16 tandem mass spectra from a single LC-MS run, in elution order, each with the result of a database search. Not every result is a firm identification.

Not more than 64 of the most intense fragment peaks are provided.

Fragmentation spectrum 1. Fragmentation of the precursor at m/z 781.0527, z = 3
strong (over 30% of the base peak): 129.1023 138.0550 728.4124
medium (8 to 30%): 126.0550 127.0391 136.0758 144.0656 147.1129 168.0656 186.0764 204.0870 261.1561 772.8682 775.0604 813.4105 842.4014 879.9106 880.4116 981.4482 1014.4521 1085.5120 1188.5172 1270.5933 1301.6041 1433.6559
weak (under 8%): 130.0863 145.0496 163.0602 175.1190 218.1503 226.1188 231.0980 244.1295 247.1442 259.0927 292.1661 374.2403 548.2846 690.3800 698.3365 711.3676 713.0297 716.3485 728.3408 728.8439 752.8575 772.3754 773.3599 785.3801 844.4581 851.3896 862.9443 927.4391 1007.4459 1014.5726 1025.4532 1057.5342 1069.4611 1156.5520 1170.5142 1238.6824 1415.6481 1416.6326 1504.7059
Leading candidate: EETEKVPTIQESKPSH[+57.0215]ETSK
Assignment confidence: 25%
Peak labels: y1-H2O = 129.10 | y1 = 147.11 | y7 = 842.40 | precursor-H2O^3 = 775.06 | y1-NH3 = 130.09 | a2 = 231.10 | b6-H2O = 698.34 | b6 = 716.35 | y15^2 = 862.94 | b2 = 259.09 | y9 = 1057.53

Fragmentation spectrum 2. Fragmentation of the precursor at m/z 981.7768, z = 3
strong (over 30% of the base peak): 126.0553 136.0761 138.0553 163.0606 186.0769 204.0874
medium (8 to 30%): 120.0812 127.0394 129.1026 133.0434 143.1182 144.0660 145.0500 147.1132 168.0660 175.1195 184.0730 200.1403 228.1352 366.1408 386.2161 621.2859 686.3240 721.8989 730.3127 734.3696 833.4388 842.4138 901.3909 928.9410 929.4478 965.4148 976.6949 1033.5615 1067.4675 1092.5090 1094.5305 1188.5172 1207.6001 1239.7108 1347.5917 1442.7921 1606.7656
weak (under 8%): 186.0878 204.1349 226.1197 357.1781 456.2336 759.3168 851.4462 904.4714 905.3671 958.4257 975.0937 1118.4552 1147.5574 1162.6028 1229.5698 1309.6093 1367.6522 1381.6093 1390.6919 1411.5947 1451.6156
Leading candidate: ATGAVSHQVNEIC[+57.0215]YGM[+15.9949]DYSGVTESGHR with an M+2 precursor
Assignment confidence: 90%
Backbone bonds with an ion: 11 of 26
Peak labels: imm(Y) = 136.08 | y9 = 929.45 | y1 = 175.12 | y8 = 842.41 | y6 = 686.32 | b11 = 1094.53 | y10 = 1092.51 | b12 = 1207.60 | GAV internal = 228.14 | imm(C(cam)) = 133.04 | y24-H2O^2 = 1347.59 | NEI internal = 357.18 | y4 = 456.23 | y13 = 1411.59 | b9 = 851.45 | precursor-H2O^3 = 975.09 | b13 = 1367.65

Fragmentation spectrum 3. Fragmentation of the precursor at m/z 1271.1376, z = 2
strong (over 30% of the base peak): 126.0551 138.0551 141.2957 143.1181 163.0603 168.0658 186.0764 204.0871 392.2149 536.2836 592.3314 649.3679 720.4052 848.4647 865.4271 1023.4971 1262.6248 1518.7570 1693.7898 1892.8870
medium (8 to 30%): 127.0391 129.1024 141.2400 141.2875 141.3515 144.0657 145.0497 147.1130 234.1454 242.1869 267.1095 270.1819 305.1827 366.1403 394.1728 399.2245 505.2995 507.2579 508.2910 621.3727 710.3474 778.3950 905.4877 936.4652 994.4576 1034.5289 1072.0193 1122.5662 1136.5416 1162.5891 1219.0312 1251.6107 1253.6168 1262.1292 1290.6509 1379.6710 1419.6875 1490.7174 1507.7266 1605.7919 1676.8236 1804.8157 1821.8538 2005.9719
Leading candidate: [+57.0215]-IVEHLAQGEQQEVSASGESLSASK
Assignment confidence: 70%
Peak labels: b4 = 536.28 | y11 = 1023.50 | b5 = 649.37 | b6 = 720.41 | y4 = 392.21 | b13 = 1518.76 | b7 = 848.46 | precursor-NH3^2 = 1262.62 | y9 = 865.43 | y19 = 1892.89 | a1 = 143.12 | y17 = 1693.79 | y6 = 592.33 | b12 = 1419.69 | y2 = 234.15 | a2 = 242.19 | b9 = 1034.53 | y8 = 778.40 | y18-NH3 = 1804.82 | y12 = 1122.57 | b3 = 399.22 | y10 = 936.47 | precursor-H2O^2 = 1262.13 | y13 = 1251.61 | y21^2 = 1072.02 | b10 = 1162.59 | y3 = 305.18 | b2 = 270.18 | y18 = 1821.85 | y1-H2O = 129.10 | b11 = 1290.65 | a4 = 508.29 | a5 = 621.37 | y5 = 505.30 | b15 = 1676.82 | y15 = 1507.73 | y22^2 = 1136.54 | y14 = 1379.67 | EH internal = 267.11 | b14 = 1605.79 | y20 = 2005.97 | b12^2 = 710.35 | y1 = 147.11 | b8 = 905.49

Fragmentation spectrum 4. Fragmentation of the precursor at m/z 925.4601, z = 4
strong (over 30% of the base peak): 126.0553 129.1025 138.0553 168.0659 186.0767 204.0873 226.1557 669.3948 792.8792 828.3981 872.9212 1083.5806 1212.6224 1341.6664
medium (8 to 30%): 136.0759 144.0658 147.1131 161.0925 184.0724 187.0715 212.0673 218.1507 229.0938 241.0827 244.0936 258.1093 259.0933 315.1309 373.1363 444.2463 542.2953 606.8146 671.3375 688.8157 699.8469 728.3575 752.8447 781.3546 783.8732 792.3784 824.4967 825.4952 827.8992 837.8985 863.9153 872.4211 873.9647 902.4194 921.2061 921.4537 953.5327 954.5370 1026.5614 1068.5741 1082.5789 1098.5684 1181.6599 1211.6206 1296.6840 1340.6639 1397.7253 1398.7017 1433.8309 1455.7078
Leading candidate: NNPKPEHSN[+0.9840]GSVNQGIELQEQTDLGDVQPKPEAK
Assignment confidence: 70%
Alternative assignments: NNPKPEHSNGSVN[+0.9840]QGIELQEQTDLGDVQPKPEAK 10%
The site of the modification is ambiguous.
Peak labels for the leading candidate: y6 = 669.39 | y1-H2O = 129.10 | y4 = 444.25 | y10 = 1068.57 | precursor-NH3^4+i = 921.45 | b17^2 = 902.42 | b15^2 = 781.35 | y13 = 1397.73 | b2 = 229.09 | y2 = 218.15 | precursor-NH3^4 = 921.21 | b16^2 = 837.90 | y1 = 147.11 | b14^2 = 752.84 | y12 = 1296.68 | b2-NH3 = 212.07 | y11 = 1181.66 | b13^2 = 688.82

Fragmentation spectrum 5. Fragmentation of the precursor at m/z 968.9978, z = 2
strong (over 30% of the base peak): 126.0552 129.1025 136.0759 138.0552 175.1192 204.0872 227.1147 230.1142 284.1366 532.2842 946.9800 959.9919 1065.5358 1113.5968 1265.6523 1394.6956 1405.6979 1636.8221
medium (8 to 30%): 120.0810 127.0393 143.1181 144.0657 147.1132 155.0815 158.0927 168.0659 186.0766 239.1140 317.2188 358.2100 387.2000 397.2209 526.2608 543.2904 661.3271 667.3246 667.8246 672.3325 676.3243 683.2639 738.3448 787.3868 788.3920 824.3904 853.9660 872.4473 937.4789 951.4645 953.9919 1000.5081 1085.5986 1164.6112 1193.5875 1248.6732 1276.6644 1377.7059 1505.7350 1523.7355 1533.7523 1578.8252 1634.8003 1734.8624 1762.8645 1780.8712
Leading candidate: [+57.0215]-SRLEETVQLYEQTQR
Assignment confidence: 70%
Peak labels: y1 = 175.12 | precursor-H2O^2 = 959.99 | QT internal = 230.11 | imm(Y) = 136.08 | y10 = 1265.65 | b11 = 1405.70 | y13 = 1636.82 | y11 = 1394.70 | y8 = 1065.54 | y4 = 532.28 | b9 = 1113.60 | b2-NH3 = 284.14 | y6 = 824.39 | b5 = 672.33 | b8 = 1000.51 | y9 = 1164.61 | y12 = 1523.74 | b4 = 543.29 | y7 = 937.48 | b10 = 1276.66 | b14 = 1762.86 | y5 = 661.33 | b7 = 872.45 | a11 = 1377.71 | b12 = 1533.75 | a9 = 1085.60 | a14 = 1734.86 | b4-NH3 = 526.26 | b3-NH3 = 397.22 | y3-NH3 = 387.20 | y1-NH3 = 158.09 | y12-H2O = 1505.74 | b13 = 1634.80

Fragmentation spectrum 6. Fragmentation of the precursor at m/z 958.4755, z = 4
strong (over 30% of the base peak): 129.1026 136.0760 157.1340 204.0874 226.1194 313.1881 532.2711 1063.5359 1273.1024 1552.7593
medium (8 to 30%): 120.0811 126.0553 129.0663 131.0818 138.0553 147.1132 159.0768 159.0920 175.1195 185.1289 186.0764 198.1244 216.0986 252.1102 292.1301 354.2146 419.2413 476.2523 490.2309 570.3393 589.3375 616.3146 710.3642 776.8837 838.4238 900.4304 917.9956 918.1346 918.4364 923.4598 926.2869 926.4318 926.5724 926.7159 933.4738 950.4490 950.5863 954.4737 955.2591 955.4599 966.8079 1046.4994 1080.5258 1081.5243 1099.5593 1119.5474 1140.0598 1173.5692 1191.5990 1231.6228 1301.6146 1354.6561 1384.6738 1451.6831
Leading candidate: unidentified

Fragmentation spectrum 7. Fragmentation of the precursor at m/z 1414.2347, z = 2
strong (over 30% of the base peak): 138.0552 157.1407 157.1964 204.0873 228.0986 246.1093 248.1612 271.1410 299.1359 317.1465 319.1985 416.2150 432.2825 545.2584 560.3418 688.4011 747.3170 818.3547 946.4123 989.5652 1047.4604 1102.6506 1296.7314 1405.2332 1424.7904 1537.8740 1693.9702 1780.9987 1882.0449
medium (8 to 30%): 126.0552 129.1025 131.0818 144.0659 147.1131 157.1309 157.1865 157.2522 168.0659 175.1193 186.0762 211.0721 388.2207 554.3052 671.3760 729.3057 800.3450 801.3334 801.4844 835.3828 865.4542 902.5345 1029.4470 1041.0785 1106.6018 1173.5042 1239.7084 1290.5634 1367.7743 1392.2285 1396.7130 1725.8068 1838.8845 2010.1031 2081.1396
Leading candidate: [+57.0215]-TSAVESDAQTSGVLGAGHISTIQGAIATK
Assignment confidence: 70%
Peak labels: y15 = 1424.79 | b4 = 416.22 | b2-H2O = 228.10 | y10 = 989.57 | y16 = 1537.87 | b3 = 317.15 | y3 = 319.20 | b5 = 545.26 | b7 = 747.32 | y13 = 1296.73 | b3-H2O = 299.14 | y6 = 560.34 | y7 = 688.40 | y20 = 1882.04 | y19 = 1781.00 | b8 = 818.35 | y4 = 432.28 | y18 = 1693.97 | b2 = 246.11 | y11 = 1102.65 | b9 = 946.41 | y2 = 248.16 | precursor-H2O^2 = 1405.23 | b10 = 1047.46 | y1-H2O = 129.10 | y12 = 1239.71 | b7-H2O = 729.31 | y14 = 1367.77 | y22^2 = 1041.08 | y1 = 147.11 | y8 = 801.48 | y7-NH3 = 671.38 | y9 = 902.53 | b18 = 1725.81 | a1 = 131.08 | b8-H2O = 800.35 | a4 = 388.22 | y22 = 2081.14 | b10-H2O = 1029.45 | b12-H2O = 1173.50 | b19 = 1838.88 | y21 = 2010.10

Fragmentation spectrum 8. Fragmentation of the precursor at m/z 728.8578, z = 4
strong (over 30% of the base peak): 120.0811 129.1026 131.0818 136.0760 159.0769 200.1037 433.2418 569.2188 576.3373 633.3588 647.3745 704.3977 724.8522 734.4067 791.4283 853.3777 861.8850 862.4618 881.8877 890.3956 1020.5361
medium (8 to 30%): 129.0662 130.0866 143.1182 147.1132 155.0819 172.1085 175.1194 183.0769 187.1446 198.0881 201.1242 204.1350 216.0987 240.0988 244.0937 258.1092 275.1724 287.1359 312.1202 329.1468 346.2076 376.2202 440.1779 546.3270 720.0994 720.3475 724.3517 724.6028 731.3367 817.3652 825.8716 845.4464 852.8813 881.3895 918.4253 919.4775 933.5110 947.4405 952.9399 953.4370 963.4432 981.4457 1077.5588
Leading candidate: unknown

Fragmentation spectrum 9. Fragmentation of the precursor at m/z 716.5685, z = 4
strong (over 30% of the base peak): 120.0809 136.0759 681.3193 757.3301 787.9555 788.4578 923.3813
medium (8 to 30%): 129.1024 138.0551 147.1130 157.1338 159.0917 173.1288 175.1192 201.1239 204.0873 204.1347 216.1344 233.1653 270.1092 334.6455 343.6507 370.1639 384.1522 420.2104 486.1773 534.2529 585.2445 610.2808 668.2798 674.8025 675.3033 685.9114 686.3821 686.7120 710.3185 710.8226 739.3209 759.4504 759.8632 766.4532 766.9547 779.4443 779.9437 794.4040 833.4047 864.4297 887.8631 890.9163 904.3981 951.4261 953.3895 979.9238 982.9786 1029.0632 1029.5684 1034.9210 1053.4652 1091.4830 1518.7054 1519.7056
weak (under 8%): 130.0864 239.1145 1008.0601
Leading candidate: HTSC[+57.0215]VTAFIATC[+57.0215]HC[+57.0215]DSGYLFNSEGK with an M+1 precursor
Assignment confidence: 99%
Backbone bonds with an ion: 16 of 24
Peak labels: imm(F) = 120.08 | imm(Y) = 136.08 | y6 = 681.32 | y16^2 = 923.38 | b7 = 757.33 | y1-H2O = 129.10 | b12^2 = 675.30 | b8 = 904.40 | y7 = 794.40 | b17^2 = 953.39 | b18^2 = 1034.92 | b6-H2O^2 = 334.65 | y5 = 534.25 | y17^2 = 979.92 | b7-H2O^2 = 370.16 | VT-CO internal = 173.13 | y2 = 204.13 | y1 = 147.11 | VT internal = 201.12 | y15^2 = 887.86 | y4 = 420.21 | b6-H2O = 668.28 | b4 = 486.18 | y18^2 = 1053.47 | b5 = 585.24 | b7-H2O = 739.32 | b6^2 = 343.65 | y1-NH3 = 130.09 | b2 = 239.11

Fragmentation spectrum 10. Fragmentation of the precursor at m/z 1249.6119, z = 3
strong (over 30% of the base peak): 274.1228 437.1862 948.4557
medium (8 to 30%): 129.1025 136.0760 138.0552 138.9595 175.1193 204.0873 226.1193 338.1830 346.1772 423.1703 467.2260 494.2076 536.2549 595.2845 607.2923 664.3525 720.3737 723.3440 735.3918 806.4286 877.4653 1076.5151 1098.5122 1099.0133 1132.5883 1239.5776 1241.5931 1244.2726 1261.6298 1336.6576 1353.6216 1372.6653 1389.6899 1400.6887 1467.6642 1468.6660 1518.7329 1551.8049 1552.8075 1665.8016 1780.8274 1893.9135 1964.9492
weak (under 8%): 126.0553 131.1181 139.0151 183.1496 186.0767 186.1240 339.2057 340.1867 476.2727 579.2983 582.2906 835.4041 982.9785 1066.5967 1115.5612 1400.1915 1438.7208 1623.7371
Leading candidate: [+57.0215]-VSLKPEQQVEDQLPLEQNFNNYQPQQQEYR
Assignment confidence: 75%
Peak labels: y7 = 948.46 | y17^2+i = 1099.01 | b13+i = 1552.81 | b13 = 1551.80 | y8 = 1076.52 | a1 = 129.10 | imm(Y) = 136.08 | y1 = 175.12 | y17^2 = 1098.51 | y9 = 1239.58 | y4 = 595.28 | b2-H2O = 226.12 | y2 = 338.18 | y5 = 723.34 | y11+i = 1468.67 | y11 = 1467.66 | y3 = 467.23 | y10 = 1353.62 | b12 = 1438.72 | PLE internal = 340.19 | PEQQV internal = 582.29 | b9 = 1066.60 | b23^2 = 1400.19 | b3-H2O = 339.21

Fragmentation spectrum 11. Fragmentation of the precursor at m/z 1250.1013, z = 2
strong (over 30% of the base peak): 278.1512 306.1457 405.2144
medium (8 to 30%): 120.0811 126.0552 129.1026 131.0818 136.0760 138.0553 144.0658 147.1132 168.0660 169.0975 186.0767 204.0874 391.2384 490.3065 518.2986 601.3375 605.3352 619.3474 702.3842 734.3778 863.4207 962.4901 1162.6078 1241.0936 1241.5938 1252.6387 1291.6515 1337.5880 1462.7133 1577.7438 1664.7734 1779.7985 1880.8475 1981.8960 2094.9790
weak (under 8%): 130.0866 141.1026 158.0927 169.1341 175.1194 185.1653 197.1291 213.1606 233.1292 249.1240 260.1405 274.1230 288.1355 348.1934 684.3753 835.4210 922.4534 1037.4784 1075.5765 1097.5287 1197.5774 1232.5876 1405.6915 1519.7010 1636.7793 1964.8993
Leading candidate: [+57.0215]-TFVITTDSDGNESIVEEDVLMK
Assignment confidence: 65%
Peak labels: b2 = 306.15 | b3 = 405.21 | y2 = 278.15 | y8 = 962.49 | b4 = 518.30 | y7 = 863.42 | y18 = 1981.90 | precursor-NH3^2 = 1241.59 | y13 = 1462.71 | y10 = 1162.61 | y3 = 391.24 | y15 = 1664.77 | y17 = 1880.85 | y16 = 1779.80 | y6 = 734.38 | y1-H2O = 129.10 | imm(F) = 120.08 | y5 = 605.34 | b5 = 619.35 | a1 = 131.08 | y4 = 490.31 | y19 = 2094.98 | y1 = 147.11 | y14 = 1577.74 | b6-H2O = 702.38 | b5-H2O = 601.34 | precursor-H2O^2 = 1241.09 | b12 = 1337.59 | y11 = 1291.65 | b14-H2O = 1519.70 | y9 = 1075.58 | b7 = 835.42 | b15 = 1636.78 | b2-H2O = 288.14 | y1-NH3 = 130.09 | y20^2 = 1097.53 | b9 = 1037.48 | b8 = 922.45 | VI-CO internal = 185.17 | y12 = 1405.69 | VI internal = 213.16

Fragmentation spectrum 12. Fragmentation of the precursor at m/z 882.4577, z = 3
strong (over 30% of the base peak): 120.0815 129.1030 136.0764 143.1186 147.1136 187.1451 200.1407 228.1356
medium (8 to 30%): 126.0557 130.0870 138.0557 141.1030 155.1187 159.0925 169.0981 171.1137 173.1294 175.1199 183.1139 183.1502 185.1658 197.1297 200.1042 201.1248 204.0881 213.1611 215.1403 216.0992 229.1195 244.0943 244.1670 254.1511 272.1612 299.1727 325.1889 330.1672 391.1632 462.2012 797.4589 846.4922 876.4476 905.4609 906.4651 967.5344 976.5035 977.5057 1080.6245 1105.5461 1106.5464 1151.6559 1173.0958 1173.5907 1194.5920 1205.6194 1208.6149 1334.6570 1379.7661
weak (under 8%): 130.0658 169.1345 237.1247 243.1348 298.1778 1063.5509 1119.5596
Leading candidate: NIAFNEIIISTVDWHEKEDEIK with an M+2 precursor
Assignment confidence: 60%
Peak labels: imm(F) = 120.08 | a2 = 200.14 | y1-H2O = 129.10 | b2 = 228.14 | y1 = 147.11 | y20^2 = 1208.61 | imm(W) = 159.09 | b3 = 299.17 | y1-NH3 = 130.09 | y19^2+i = 1173.59 | FNE internal = 391.16 | AFNE internal = 462.20 | y19^2 = 1173.10

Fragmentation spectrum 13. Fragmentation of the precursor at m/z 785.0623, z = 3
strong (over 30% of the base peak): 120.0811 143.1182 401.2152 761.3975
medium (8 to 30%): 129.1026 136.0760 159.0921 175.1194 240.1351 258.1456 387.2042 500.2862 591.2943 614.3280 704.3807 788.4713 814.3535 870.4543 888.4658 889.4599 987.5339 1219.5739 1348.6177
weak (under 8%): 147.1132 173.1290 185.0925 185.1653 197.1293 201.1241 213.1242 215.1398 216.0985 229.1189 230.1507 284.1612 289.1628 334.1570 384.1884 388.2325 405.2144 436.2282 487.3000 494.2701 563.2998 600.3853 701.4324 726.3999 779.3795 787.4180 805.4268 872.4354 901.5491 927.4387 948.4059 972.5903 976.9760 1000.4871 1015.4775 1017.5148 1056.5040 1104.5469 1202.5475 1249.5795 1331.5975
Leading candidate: [+57.0215]-LSFWLTTVEDSQQFNVPER
Assignment confidence: 70%
Peak labels: y3 = 401.22 | a1 = 143.12 | imm(F) = 120.08 | y6 = 761.40 | y7 = 889.46 | y1 = 175.12 | b4 = 591.29 | b3-H2O = 387.20 | b5 = 704.38 | y5 = 614.33 | b2-H2O = 240.14 | b8-H2O = 987.53 | y4 = 500.29 | b2 = 258.15 | imm(W) = 159.09 | y10 = 1219.57 | y11 = 1348.62 | b7-H2O = 888.47 | TV internal = 201.12 | y8 = 1017.51 | b6 = 805.43 | y9 = 1104.55 | b6-H2O = 787.42 | b3 = 405.21 | TV-CO internal = 173.13 | y3-NH3 = 384.19 | precursor-NH3^3 = 779.38 | y7-NH3 = 872.44 | FW internal = 334.16 | SQ internal = 216.10 | a4 = 563.30 | a2 = 230.15 | LT internal = 215.14 | y8-NH3 = 1000.49 | VE internal = 229.12 | y7-H2O^2 = 436.23 | VP internal = 197.13 | y11-NH3 = 1331.60 | y10-NH3 = 1202.55

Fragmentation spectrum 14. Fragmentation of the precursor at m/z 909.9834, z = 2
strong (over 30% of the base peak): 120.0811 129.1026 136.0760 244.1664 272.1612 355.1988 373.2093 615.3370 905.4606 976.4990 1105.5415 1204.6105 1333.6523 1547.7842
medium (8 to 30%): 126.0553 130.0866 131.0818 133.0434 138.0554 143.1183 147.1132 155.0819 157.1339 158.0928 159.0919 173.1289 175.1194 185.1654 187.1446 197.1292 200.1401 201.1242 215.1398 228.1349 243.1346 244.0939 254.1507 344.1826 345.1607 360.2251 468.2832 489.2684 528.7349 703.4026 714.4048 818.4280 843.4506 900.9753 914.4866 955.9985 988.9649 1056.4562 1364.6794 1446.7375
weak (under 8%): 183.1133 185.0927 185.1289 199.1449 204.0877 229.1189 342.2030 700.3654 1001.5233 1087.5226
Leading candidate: [+57.0215]-TITLEVEASDTIENVK
Assignment confidence: 35%
Peak labels: a2 = 244.17 | y14 = 1547.78 | y10 = 1105.54 | y11 = 1204.61 | y1-H2O = 129.10 | b2 = 272.16 | y12 = 1333.65 | y9 = 976.50 | y8 = 905.46 | b3-H2O = 355.20 | b5 = 615.34 | b3 = 373.21 | IT internal = 215.14 | y1 = 147.11 | a1 = 131.08 | b4-H2O = 468.28 | y13 = 1446.74 | IT-CO internal = 187.14 | LE internal = 243.13 | y4 = 489.27 | EV-CO internal = 201.12 | b6 = 714.40 | y1-NH3 = 130.09 | y7 = 818.43 | b7 = 843.45 | IT-H2O internal = 197.13 | y3 = 360.23 | y6 = 703.40 | precursor-H2O^2 = 900.98 | TLE internal = 344.18 | EN internal = 244.09 | b2-H2O = 254.15 | b8 = 914.49 | EV internal = 229.12 | b9 = 1001.52 | y10-H2O = 1087.52 | LEV internal = 342.20

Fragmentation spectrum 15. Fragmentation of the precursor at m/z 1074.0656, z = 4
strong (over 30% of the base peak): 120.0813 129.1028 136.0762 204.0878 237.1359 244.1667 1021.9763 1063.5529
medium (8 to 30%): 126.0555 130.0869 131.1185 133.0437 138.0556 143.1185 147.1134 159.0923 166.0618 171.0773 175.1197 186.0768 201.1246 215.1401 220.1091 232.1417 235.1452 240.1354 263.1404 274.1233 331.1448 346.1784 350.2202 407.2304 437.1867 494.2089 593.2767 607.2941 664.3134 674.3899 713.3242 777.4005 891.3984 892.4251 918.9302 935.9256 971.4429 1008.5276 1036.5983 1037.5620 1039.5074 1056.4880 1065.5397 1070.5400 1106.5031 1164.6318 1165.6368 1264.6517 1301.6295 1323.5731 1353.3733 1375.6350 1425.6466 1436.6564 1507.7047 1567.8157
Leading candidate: VHLNQGQFLYAFYIAVIQRPDC[+57.0215]H[+57.0215]GFVVPAPYEVYPK
Assignment confidence: 30%
Alternative assignments: VHLNQGQFLYAFYIAVIQRPD[+57.0215]C[+57.0215]HGFVVPAPYEVYPK 5%
The site of the modification is ambiguous.
Peak labels for the leading candidate: imm(Y) = 136.08 | imm(F) = 120.08 | b2 = 237.14 | y2 = 244.17 | y1-H2O = 129.10 | y9 = 1063.55 | y1 = 147.11 | b3 = 350.22 | b7 = 777.40 | y3 = 407.23 | b9 = 1037.56 | y21^2 = 1264.65 | y1-NH3 = 130.09 | imm(C(cam)) = 133.04

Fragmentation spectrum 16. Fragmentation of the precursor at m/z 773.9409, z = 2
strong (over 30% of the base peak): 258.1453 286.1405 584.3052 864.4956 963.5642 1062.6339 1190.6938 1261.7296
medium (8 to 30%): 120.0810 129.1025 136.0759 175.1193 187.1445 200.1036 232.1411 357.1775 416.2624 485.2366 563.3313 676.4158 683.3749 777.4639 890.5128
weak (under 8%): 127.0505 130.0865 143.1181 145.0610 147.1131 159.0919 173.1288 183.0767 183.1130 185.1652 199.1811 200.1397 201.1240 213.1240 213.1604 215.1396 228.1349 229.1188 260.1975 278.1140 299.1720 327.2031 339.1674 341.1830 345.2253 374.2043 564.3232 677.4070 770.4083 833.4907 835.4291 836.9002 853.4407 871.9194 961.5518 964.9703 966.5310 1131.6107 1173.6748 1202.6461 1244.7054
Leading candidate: [+57.0215]-DIAQVVSTLFALGR
Assignment confidence: 60%
Alternative assignments: D[+57.0215]IAQVVSTLFALGR 10%
The site of the modification is ambiguous.
Peak labels for the leading candidate: a2 = 258.15 | y9 = 963.56 | y12 = 1261.73 | y8 = 864.50 | b2 = 286.14 | y10 = 1062.63 | y11 = 1190.69 | b5 = 584.31 | b3 = 357.18 | imm(F) = 120.08 | b4 = 485.24 | y2 = 232.14 | y7 = 777.46 | y5 = 563.33 | AQ internal = 200.10 | y4 = 416.26 | b6 = 683.37 | TL-CO internal = 187.14 | y1 = 175.12 | y6 = 676.42 | b9-H2O = 966.53 | y3 = 345.23 | TL internal = 215.14 | AQV internal = 299.17 | QV internal = 228.13 | y12-NH3 = 1244.71 | QV-CO internal = 200.14 | a1 = 145.06 | y11-NH3 = 1173.67 | b3-H2O = 339.17 | b11 = 1202.65 | b10 = 1131.61 | QVV internal = 327.20 | b7 = 770.41 | b8-H2O = 853.44

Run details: organism=Bombyx mori. Recorded for this sample: extract: HILIC glycopeptide enrichment, trypsin in-solution digest. Digest: trypsin. Acquisition details: instrument Q Exactive HF, fragmentation HCD.